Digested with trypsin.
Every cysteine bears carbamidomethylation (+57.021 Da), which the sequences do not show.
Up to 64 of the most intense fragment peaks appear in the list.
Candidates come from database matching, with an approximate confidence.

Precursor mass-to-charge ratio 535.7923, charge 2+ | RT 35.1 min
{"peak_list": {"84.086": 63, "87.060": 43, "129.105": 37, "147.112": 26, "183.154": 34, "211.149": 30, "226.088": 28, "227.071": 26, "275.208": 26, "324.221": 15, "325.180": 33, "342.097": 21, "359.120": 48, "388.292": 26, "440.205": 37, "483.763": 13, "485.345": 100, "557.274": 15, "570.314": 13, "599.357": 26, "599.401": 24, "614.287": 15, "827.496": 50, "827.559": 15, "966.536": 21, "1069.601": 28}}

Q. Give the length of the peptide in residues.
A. It has 9 residues.

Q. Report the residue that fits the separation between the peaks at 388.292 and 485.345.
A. Between the peaks lies a gap of 97.053, matching proline (P), for which the residue mass is 97.053.

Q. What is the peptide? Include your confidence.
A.
  NEDLNPLKK (almost certain)

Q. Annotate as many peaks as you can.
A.
147.112 y1
275.208 y2
342.097 b3-17
359.120 b3
388.292 y3
485.345 y4
827.496 y7